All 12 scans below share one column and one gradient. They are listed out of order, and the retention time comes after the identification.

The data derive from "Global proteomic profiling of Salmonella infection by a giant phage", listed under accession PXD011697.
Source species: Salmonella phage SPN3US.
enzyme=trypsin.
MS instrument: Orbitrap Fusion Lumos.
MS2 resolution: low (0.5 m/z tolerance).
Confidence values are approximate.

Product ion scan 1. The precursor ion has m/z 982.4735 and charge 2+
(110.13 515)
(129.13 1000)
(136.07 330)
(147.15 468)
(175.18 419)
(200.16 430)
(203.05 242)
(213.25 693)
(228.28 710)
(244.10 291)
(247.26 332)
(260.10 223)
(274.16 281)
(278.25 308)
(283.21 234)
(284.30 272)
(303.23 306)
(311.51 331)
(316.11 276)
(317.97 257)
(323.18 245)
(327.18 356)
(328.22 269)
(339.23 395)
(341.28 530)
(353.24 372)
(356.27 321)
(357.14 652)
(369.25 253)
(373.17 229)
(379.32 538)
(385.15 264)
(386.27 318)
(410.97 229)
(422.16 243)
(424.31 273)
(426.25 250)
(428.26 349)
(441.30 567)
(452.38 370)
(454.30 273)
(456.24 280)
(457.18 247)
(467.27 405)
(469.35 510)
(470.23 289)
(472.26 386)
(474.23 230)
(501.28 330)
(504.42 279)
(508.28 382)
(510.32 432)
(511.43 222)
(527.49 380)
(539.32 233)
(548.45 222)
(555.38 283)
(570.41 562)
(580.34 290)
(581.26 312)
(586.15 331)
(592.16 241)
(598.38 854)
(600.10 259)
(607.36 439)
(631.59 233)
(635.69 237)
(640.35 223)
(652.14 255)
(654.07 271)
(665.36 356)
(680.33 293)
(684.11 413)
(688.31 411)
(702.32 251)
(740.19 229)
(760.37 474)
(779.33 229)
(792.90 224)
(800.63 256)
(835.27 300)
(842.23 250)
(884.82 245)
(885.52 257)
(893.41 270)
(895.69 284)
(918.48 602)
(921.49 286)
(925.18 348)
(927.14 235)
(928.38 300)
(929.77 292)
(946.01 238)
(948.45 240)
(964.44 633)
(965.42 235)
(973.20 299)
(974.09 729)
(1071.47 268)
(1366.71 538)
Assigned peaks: y(1)-H2O at 129.13; y(1) at 147.15; y(2)-H2O at 260.10; y(2) at 278.25; b(3)-NH3 at 339.23; b(3) at 356.27; y(3) at 379.32; b(4) at 469.35; y(4) at 508.28; a(5) at 570.41; b(5)-H2O at 580.34; b(5) at 598.38; y(5) at 607.36; y(12)++ at 684.11; y(7) at 779.33; y(8) at 893.41; y(16)++ at 918.48; b(9) at 1071.47; y(12) at 1366.71
Suggested sequence: KLNIEPNDFNGDVETMK (prob. 99%)
Eluted at 65.2 min

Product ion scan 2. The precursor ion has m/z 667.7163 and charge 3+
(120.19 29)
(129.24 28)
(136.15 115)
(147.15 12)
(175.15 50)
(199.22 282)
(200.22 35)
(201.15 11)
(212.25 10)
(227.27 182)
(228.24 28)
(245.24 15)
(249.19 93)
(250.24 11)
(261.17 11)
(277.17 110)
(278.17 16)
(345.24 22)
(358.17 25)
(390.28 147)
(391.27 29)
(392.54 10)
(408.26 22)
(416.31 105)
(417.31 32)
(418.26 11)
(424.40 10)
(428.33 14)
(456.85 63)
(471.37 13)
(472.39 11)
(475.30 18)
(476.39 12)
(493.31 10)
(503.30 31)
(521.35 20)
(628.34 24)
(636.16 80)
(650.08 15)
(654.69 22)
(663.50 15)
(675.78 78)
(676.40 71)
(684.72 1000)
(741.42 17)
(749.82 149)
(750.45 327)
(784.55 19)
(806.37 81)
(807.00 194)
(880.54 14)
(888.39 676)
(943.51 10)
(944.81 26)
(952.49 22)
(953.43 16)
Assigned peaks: imm(Y) at 136.15; y(1) at 175.15; a(2) at 199.22; b(2) at 227.27; b(3) at 390.28; b(3) isotope at 391.27; y(3) at 416.31; y(3) isotope at 417.31; b(4) at 503.30; y(5) at 628.34; y(10)++ at 636.16; y(11)++ at 684.72; y(12)++ at 749.82; y(13)++ at 806.37; y(14)++ at 888.39; y(15)++ at 944.81
Suggested sequence: LIYLMPPYIIRPDQLR (prob. 99%)
Eluted at 89.2 min

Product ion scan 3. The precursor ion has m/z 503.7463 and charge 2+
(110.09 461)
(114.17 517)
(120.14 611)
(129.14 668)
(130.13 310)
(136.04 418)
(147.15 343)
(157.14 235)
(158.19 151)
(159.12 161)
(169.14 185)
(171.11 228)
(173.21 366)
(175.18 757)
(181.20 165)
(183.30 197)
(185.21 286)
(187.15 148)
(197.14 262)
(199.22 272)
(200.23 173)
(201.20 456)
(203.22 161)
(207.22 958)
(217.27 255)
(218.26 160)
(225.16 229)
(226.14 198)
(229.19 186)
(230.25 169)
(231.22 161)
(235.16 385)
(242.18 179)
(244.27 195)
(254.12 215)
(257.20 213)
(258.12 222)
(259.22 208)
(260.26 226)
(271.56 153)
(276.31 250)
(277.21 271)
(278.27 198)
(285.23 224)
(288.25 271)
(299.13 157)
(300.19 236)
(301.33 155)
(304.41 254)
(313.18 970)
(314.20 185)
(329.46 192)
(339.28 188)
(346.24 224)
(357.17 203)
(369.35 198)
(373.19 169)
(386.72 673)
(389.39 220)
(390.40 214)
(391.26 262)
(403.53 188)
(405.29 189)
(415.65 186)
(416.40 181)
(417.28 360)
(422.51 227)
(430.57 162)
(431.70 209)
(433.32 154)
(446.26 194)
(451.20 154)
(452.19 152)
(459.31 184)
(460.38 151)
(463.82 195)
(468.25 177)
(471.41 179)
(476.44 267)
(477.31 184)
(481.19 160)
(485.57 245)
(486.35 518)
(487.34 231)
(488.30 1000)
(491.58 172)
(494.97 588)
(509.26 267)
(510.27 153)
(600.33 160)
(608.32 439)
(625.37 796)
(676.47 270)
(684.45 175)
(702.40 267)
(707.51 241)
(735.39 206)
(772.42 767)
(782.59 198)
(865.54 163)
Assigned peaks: imm(H) at 110.09; imm(F) at 120.14; y(1)-H2O at 157.14; y(1) at 175.18; a(2) at 207.22; b(2) at 235.16; y(2)-H2O at 285.23; y(5)++ at 313.18; y(6)++ at 386.72; y(3) at 417.28; y(4) at 488.30; parent-H2O++ at 494.97; y(5) at 625.37; y(6) at 772.42
Suggested sequence: SFFHANQR (prob. 98%)
Eluted at 37.9 min

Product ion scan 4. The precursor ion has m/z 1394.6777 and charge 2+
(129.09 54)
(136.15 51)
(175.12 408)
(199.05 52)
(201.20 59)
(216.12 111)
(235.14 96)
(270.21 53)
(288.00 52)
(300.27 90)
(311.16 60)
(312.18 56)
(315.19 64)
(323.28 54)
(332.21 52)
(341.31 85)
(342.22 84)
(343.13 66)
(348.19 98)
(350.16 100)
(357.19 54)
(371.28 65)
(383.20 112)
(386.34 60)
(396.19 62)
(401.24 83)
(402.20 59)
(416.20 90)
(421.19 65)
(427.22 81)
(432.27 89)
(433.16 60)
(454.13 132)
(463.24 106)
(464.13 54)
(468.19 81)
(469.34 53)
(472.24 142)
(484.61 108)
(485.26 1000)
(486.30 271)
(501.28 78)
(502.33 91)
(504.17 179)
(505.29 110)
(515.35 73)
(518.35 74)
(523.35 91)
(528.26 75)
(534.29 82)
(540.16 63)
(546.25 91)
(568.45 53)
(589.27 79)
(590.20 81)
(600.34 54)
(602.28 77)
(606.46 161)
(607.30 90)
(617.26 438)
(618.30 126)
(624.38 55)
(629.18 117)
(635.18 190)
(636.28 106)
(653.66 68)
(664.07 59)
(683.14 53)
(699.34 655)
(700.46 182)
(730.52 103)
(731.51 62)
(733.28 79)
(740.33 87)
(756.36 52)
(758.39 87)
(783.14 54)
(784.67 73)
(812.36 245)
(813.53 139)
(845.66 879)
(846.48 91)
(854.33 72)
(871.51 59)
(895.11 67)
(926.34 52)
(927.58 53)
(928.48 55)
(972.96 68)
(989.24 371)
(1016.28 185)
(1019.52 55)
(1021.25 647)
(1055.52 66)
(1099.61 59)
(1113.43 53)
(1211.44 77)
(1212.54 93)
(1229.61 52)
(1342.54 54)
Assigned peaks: imm(Y) at 136.15; y(1) at 175.12; b(2) at 201.20; b(3)-H2O at 270.21; b(4) at 416.20; y(3)-NH3 at 468.19; y(3) at 485.26; y(3) isotope at 486.30; b(5) at 515.35; y(4) at 600.34; b(6) at 629.18; y(5) at 699.34; y(5) isotope at 700.46; b(7)-H2O at 740.33; b(7) at 758.39; y(6) at 812.36; y(6) isotope at 813.53; y(13)++ at 845.66; b(8)-NH3 at 854.33; b(8) at 871.51; y(7) at 926.34; b(17)++ at 989.24; y(16)++ at 1016.28; y(8) at 1055.52; b(10) at 1099.61; b(11)-NH3 at 1229.61
Suggested sequence: VTSQVNELLDFSEDRENLVDFYR (prob. 99%)
Eluted at 96.9 min

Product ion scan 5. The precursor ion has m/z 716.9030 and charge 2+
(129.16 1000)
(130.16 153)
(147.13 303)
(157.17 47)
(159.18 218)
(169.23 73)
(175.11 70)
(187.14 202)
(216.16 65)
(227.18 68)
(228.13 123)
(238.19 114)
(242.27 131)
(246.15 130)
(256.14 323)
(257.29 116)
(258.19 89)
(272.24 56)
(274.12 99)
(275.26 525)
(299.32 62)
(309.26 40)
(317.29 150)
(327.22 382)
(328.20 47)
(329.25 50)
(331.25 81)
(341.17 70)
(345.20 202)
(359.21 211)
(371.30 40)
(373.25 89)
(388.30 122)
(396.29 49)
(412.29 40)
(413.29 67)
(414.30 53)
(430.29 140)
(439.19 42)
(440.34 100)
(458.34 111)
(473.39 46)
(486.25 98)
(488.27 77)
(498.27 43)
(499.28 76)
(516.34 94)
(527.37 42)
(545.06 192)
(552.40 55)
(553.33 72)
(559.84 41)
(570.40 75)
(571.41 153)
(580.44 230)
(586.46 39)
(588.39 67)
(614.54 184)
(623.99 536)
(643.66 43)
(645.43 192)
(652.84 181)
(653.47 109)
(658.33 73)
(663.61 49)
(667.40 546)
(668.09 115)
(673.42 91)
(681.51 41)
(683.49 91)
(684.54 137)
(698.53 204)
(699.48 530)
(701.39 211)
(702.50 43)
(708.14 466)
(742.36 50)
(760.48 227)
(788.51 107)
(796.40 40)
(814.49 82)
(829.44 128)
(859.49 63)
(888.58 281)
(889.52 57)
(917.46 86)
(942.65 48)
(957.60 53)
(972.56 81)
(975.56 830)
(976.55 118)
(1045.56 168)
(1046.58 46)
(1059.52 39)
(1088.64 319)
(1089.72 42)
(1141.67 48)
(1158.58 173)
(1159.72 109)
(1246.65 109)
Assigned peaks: y(1)-H2O at 129.16; y(1) at 147.13; a(2) at 159.18; b(2)-H2O at 169.23; b(2) at 187.14; a(3) at 246.15; b(3)-H2O at 256.14; b(3) at 274.12; y(2) at 275.26; a(4) at 317.29; b(4)-H2O at 327.22; b(4) at 345.20; y(3)-NH3 at 371.30; y(3) at 388.30; a(5) at 430.29; b(5)-H2O at 440.34; b(5) at 458.34; y(8)++ at 488.27; y(4)-H2O at 498.27; y(4)-NH3 at 499.28; y(4) at 516.34; b(6)-H2O at 527.37; y(9)++ at 545.06; y(10)++ at 580.44; y(11)++ at 623.99; y(5) at 645.43; y(12)++ at 667.40; b(7) at 673.42; parent-H2O++ at 708.14; y(6)-H2O at 742.36; y(6) at 760.48; b(8) at 788.51; y(7) at 888.58; b(9) at 917.46; y(8)-H2O at 957.60; y(8) at 975.56; y(8) isotope at 976.55; b(10) at 1045.56; b(10) isotope at 1046.58; y(9) at 1088.64; y(9) isotope at 1089.72; b(11) at 1158.58; y(10) at 1159.72; y(11) at 1246.65
Suggested sequence: VSSALSKDEQIKK (prob. 99%)
Eluted at 35.1 min

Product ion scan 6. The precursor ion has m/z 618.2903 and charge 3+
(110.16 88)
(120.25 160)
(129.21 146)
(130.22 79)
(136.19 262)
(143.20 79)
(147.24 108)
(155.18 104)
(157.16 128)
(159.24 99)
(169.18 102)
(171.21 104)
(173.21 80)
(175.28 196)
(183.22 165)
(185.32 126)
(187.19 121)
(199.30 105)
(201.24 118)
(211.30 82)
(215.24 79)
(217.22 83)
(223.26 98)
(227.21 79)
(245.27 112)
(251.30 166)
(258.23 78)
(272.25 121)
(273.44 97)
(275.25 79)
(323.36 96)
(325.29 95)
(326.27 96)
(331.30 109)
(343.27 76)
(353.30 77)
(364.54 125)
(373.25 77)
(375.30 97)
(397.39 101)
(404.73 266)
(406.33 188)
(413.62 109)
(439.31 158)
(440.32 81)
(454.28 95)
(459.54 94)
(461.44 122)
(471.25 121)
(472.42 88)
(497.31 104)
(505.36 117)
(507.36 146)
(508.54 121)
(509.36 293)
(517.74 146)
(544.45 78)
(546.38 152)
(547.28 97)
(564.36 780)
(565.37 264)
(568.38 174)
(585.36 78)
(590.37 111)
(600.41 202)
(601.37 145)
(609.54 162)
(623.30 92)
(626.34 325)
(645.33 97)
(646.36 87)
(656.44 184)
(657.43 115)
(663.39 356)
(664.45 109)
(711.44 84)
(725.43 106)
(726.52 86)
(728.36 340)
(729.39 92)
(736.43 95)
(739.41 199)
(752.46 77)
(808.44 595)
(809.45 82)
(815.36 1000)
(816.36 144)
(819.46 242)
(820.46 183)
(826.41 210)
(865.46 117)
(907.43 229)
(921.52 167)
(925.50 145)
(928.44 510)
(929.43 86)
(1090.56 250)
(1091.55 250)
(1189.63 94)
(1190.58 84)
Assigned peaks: imm(H) at 110.16; imm(Y) at 136.19; y(1)-H2O at 157.16; y(1) at 175.28; a(2) at 223.26; b(2) at 251.30; y(3) at 439.31; b(4) at 497.31; y(4) at 568.38; b(5) at 626.34; y(5) at 728.36; y(5) isotope at 729.39; y(12)++ at 736.43; b(6) at 739.41; b(7)-H2O at 808.44; b(7)-H2O isotope at 809.45; y(6) at 815.36; y(6) isotope at 816.36; b(7) at 826.41; b(8) at 925.50; y(7) at 928.44; y(7) isotope at 929.43
Suggested sequence: HIMDELSVISC[Carbamidomethyl]ETYR (prob. 99%)
Eluted at 75.7 min

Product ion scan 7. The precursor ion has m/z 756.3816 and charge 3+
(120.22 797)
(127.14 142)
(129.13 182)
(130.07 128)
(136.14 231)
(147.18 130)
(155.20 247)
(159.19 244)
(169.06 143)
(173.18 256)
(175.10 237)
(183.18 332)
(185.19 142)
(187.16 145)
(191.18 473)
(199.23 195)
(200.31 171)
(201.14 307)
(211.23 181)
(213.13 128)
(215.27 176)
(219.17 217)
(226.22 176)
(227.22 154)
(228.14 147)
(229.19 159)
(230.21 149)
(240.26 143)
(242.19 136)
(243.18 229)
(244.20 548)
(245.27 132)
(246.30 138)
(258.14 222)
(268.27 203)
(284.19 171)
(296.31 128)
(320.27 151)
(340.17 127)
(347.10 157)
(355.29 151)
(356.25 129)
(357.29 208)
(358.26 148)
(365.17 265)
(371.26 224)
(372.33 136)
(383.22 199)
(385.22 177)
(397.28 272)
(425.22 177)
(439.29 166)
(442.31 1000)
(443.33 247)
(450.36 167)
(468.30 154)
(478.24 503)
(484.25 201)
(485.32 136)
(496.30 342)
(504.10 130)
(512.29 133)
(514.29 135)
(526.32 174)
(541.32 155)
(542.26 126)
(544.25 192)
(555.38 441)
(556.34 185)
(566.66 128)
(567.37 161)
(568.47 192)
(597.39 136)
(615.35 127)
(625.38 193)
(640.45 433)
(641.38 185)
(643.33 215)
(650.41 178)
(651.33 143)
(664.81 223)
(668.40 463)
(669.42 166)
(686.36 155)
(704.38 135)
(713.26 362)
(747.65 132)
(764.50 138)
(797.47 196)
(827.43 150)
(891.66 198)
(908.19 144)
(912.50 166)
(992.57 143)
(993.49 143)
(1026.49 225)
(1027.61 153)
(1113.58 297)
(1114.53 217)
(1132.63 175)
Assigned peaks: imm(F) at 120.22; y(1)-H2O at 129.13; y(1) at 147.18; imm(W) at 159.19; a(2) at 191.18; b(2)-H2O at 201.14; b(2) at 219.17; y(2) at 244.20; b(3)-H2O at 258.14; y(3) at 357.29; b(5)-H2O at 468.30; b(6) at 615.35; y(5) at 640.45; y(5) isotope at 641.38; y(12)++ at 713.26; y(15)++ at 891.66
Suggested sequence: AFGPLEEVWGSSVMHPWLPK (prob. 99%)
Eluted at 99.1 min

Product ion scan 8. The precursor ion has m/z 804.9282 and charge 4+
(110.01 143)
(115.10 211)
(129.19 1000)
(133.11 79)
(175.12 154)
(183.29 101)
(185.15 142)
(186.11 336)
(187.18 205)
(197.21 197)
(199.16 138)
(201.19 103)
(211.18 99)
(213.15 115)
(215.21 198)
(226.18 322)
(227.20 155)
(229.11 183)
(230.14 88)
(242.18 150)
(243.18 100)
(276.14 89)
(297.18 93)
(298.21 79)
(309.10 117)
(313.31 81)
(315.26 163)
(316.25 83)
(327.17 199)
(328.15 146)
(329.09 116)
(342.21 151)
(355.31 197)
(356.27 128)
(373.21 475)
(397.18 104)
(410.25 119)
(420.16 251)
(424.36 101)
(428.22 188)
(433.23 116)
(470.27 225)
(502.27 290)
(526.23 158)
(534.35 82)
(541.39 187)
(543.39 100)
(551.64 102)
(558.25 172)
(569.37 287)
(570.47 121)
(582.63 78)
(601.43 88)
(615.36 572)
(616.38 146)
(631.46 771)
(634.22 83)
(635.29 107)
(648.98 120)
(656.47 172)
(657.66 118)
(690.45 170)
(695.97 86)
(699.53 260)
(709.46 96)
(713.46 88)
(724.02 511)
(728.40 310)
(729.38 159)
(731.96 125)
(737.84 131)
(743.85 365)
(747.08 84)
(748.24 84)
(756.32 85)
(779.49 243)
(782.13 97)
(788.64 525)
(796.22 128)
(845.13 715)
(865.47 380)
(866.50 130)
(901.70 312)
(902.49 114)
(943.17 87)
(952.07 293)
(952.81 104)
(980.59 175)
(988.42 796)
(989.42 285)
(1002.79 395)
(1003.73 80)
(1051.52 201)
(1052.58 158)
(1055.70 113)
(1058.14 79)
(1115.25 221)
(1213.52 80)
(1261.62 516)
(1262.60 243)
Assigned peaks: imm(H) at 110.01; y(1) at 175.12; b(2) at 242.18; y(2) at 276.14; b(3) at 355.31; y(3) at 373.21; y(7)++ at 433.23; b(4) at 470.27; y(4) at 502.27; y(9)++ or y(14)+++ at 526.23; a(5) at 541.39; b(10)++ at 543.39; b(5) at 569.37; b(5) isotope at 570.47; y(10)++ at 582.63; y(5) at 615.36; y(5) isotope at 616.38; y(11)++ at 631.46; b(6) at 656.47; b(7) at 713.46; y(13)++ at 724.02; y(6) at 728.40; y(6) isotope at 729.38; y(20)+++ at 743.85; y(14)++ at 788.64; y(15)++ at 845.13; y(7) at 865.47; y(7) isotope at 866.50; y(16)++ at 901.70; y(17)++ at 952.07; y(8) at 980.59; b(9) at 988.42; b(9) isotope at 989.42; y(18)++ at 1002.79; y(9) at 1051.52; y(9) isotope at 1052.58; y(20)++ at 1115.25; b(11) at 1213.52; y(11) at 1261.62; y(11) isotope at 1262.60
Suggested sequence: KIIDVSGC[Carbamidomethyl]DPQTTLLEGKPLADHLLEPTR (prob. 99%)
Eluted at 81.9 min

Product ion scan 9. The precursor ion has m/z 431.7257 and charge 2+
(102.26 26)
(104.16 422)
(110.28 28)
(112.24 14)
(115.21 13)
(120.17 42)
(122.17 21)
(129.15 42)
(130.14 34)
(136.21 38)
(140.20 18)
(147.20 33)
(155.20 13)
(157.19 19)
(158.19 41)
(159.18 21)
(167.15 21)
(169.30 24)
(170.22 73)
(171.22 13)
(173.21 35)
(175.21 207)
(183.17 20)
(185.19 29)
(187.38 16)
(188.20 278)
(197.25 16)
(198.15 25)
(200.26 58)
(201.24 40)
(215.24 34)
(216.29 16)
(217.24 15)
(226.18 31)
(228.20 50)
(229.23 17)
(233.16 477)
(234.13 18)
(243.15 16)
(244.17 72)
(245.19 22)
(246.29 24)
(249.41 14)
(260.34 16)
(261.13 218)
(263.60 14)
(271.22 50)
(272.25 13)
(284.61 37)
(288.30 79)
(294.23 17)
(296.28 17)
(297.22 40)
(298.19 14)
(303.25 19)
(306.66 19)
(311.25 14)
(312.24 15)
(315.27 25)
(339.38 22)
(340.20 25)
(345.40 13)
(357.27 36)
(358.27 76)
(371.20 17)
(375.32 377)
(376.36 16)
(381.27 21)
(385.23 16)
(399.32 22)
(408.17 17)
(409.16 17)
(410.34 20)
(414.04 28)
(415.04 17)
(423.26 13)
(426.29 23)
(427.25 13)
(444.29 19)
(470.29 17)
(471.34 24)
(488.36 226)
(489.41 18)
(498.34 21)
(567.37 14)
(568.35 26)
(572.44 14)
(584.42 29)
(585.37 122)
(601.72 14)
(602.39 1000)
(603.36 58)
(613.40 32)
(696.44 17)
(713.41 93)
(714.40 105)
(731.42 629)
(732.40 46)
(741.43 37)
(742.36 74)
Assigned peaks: y(1)-NH3 at 158.19; y(1) at 175.21; a(2) at 233.16; b(2) at 261.13; y(2)-NH3 at 271.22; y(2) at 288.30; y(3) at 375.32; y(3) isotope at 376.36; y(4) at 488.36; y(4) isotope at 489.41; y(5)-H2O at 584.42; y(5)-NH3 at 585.37; y(5) at 602.39; y(5) isotope at 603.36; y(6)-H2O at 713.41; y(6)-NH3 at 714.40; y(6) at 731.42; y(6) isotope at 732.40
Suggested sequence: MENLSLR (prob. 99%)
Eluted at 41.1 min

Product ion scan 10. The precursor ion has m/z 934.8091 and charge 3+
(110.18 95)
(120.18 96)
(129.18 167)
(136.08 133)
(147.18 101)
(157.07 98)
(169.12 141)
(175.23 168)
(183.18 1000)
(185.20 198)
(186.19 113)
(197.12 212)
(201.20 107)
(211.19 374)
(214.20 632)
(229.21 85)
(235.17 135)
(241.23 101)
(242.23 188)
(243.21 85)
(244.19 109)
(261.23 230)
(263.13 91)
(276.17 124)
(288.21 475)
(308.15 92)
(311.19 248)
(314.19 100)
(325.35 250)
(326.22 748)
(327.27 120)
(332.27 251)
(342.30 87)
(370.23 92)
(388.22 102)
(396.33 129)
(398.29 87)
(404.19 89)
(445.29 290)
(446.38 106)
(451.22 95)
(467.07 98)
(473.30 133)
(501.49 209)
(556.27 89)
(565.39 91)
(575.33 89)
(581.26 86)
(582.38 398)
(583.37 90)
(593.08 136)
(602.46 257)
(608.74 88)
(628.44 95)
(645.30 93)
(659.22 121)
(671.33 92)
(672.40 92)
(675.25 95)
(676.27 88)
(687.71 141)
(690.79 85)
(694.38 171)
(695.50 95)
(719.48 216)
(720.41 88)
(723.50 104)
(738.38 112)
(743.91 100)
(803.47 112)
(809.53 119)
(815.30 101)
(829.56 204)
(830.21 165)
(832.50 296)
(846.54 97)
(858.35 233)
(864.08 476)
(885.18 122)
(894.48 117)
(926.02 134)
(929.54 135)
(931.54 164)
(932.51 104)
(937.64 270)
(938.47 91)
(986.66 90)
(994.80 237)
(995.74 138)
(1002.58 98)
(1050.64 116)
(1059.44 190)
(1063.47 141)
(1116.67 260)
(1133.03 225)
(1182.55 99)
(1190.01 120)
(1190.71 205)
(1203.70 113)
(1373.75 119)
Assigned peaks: imm(H) at 110.18; imm(F) at 120.18; y(1)-H2O at 129.18; y(1) at 147.18; b(2)-NH3 at 197.12; b(2) at 214.20; y(2)-NH3 at 244.19; y(2) at 261.23; b(3) at 311.19; y(3)-H2O at 314.19; y(3) at 332.27; a(4) at 396.33; y(4) at 445.29; y(4) isotope at 446.38; y(5)-NH3 at 565.39; y(5) at 582.38; y(5) isotope at 583.37; y(13)++ at 687.71; y(6) at 719.48; y(6) isotope at 720.41; b(14)++ or y(14)++ at 743.91; y(16)++ at 829.56; y(7) at 832.50; y(24)+++ at 864.08; y(17)++ at 894.48; y(8) at 931.54; y(8) isotope at 932.51; y(18)++ at 937.64; y(19)++ at 994.80; y(9) at 1002.58; y(10) at 1116.67; y(11) at 1203.70; y(13) at 1373.75
Suggested sequence: VNPIDFENSEGNLGLSNAVLHHLANK (prob. 99%)
Eluted at 82.7 min

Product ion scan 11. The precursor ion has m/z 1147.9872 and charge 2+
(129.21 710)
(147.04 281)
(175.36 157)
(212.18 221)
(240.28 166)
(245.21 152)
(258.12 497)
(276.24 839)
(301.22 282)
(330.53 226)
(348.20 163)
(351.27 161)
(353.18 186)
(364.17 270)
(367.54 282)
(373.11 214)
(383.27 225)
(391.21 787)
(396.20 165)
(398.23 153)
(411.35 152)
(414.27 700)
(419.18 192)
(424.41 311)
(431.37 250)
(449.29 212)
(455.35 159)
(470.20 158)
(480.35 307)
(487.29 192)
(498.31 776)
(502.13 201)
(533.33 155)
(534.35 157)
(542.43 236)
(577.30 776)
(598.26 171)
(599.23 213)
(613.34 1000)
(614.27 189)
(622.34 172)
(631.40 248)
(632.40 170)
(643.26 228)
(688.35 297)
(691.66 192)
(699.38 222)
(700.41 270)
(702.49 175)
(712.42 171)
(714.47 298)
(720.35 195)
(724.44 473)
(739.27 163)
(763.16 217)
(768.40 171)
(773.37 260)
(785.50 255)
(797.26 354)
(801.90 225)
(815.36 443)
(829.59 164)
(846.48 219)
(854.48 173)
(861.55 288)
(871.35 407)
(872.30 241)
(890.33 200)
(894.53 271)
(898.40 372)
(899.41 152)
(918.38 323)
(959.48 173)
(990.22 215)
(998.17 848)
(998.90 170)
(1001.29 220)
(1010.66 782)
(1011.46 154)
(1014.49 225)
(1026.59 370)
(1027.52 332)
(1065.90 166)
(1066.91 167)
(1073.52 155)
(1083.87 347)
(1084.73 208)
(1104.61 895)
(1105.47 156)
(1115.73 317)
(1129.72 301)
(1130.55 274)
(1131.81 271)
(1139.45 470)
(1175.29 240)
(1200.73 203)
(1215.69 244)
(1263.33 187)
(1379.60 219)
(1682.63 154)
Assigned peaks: y(1)-H2O at 129.21; y(1) at 147.04; y(2) at 276.24; b(3)-H2O at 351.27; y(3) at 391.21; a(4) at 470.20; b(4)-H2O at 480.35; b(4) at 498.31; y(5) at 577.30; b(5) at 613.34; b(5) isotope at 614.27; b(6) at 700.41; y(6) at 724.44; b(7) at 815.36; y(7) at 861.55; b(8)-H2O at 898.40; y(8) at 918.38; b(18)++ at 1010.66; y(10) at 1104.61; y(10) isotope at 1105.47; parent-H2O++ at 1139.45; y(12) at 1379.60
Suggested sequence: [Gln->pyro-Glu]-QEKEDSDTFQGEGHFSVDEK (prob. 99%)
Eluted at 54.3 min

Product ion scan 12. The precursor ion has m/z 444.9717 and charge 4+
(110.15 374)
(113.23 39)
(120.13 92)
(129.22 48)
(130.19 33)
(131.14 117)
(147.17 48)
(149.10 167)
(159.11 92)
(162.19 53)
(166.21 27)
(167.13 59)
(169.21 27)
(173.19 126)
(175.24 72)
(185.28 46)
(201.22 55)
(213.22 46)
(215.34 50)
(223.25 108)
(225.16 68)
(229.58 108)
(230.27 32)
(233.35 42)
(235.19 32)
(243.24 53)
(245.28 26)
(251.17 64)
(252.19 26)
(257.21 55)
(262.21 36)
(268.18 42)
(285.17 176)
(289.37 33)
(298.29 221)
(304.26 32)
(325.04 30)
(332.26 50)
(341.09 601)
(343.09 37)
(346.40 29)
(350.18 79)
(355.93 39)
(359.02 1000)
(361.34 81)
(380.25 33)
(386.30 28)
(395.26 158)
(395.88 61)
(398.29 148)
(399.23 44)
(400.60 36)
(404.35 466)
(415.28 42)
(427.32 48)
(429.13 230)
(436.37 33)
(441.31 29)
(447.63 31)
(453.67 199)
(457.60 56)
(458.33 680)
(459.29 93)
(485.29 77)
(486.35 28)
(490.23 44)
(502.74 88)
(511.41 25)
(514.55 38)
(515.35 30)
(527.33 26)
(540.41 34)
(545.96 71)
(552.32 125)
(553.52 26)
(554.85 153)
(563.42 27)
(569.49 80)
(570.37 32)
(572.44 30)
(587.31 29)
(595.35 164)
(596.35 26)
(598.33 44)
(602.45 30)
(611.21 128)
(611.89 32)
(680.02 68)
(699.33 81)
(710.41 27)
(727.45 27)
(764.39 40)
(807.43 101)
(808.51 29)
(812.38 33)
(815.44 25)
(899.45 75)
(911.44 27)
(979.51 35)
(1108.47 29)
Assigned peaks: imm(H) at 110.15; imm(F) at 120.13; a(2) at 131.14; b(2) at 159.11; y(1) at 175.24; y(4)++ at 229.58; y(2) at 262.21; y(5)++ at 298.29; y(3) at 361.34; y(7)++ at 404.35; y(4) at 458.33; y(4) isotope at 459.29; y(13)+++ at 502.74; y(10)++ at 554.85; y(5) at 595.35; y(5) isotope at 596.35; y(11)++ at 611.21; y(6) at 710.41; y(7) at 807.43; y(7) isotope at 808.51; y(9) at 979.51; y(10) at 1108.47
Suggested sequence: ASIFHIEGDPDHPVSR (prob. 99%)
Eluted at 56.8 min